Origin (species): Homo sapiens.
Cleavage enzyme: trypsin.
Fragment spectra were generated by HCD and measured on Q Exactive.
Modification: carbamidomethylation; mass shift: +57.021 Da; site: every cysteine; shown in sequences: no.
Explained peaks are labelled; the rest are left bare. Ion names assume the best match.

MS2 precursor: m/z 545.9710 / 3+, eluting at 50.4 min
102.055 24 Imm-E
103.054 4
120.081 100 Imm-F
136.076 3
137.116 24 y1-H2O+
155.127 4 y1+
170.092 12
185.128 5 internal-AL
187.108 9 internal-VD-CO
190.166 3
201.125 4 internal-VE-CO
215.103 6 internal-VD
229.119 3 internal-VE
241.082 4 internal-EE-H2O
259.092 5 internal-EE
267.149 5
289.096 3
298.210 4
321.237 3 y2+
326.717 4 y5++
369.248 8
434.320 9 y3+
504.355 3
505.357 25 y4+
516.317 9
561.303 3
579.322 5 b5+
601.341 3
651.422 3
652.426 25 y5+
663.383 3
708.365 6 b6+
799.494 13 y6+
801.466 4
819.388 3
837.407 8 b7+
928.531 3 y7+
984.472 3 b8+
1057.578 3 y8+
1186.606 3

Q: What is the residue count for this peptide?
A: 13 residues long.

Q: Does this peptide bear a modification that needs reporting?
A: Yes, this peptide has a heavy SILAC label on K1, a heavy SILAC label on R12 and a heavy SILAC label on K13.

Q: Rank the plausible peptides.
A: K[+8.0142]VDVEEEFFALR[+10.0083]K[+8.0142] [99%]

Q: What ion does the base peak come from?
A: m/z 120.081 represents Imm-F, namely the immonium ion of phenylalanine.

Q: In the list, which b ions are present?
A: b5, b6, b7 and b8.

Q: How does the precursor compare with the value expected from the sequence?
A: Referenced to the computed m/z of 545.9699, the error is +2.0 ppm.